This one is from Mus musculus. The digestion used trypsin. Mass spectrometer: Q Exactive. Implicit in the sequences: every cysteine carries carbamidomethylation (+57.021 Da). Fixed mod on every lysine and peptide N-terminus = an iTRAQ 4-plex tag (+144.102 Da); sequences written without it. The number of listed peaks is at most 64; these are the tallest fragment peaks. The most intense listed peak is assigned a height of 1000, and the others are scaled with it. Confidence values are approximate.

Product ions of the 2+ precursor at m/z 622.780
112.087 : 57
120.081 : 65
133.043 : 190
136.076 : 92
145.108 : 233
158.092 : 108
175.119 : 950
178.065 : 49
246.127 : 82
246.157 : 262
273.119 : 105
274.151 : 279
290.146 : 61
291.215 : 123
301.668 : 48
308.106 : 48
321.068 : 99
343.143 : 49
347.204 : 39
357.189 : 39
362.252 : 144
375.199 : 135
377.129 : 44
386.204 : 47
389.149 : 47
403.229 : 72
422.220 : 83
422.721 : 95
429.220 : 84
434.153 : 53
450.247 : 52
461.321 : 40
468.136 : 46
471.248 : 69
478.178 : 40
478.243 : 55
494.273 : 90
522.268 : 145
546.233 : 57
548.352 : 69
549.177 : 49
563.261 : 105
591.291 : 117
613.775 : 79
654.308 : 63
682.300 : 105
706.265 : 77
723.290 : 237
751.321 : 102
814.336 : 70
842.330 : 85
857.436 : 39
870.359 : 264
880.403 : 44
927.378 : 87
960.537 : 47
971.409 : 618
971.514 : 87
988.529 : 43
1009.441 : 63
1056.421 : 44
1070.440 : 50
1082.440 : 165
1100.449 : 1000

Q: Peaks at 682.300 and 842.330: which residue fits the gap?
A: The distance between the peaks is 160.030, which fits the residue mass of cysteine (C) with carbamidomethylation, 160.031.

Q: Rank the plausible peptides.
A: ETFCCIDR (confident)

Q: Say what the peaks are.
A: Imm-R-NH3 at 112.09 | Imm-F at 120.08 | Imm-C(cam) at 133.04 | whole tag at 145.11 | y1-NH3 at 158.09 | y1 at 175.12 | a1 at 246.16 | y2-NH3 at 273.12 | b1 at 274.15 | y2 at 290.15 | internal FC at 308.11 | internal CC at 321.07 | a2 at 347.20 | b2-H2O at 357.19 | b2 at 375.20 | y3-NH3 at 386.20 | internal CID at 389.15 | y3 at 403.23 | internal CCI at 434.15 | internal FCC at 468.14 | a3 at 494.27 | b3 at 522.27 | y4-NH3 at 546.23 | internal CCID at 549.18 | y4 at 563.26 | precursor-H2O 2+ at 613.78 | a4 at 654.31 | b4 at 682.30 | y5-NH3 at 706.27 | y5 at 723.29 | a5 at 814.34 | b5 at 842.33 | y6 at 870.36 | y7 at 971.41 | b7 at 1070.44

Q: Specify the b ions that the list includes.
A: b1, b2, b3, b4, b5 and b7.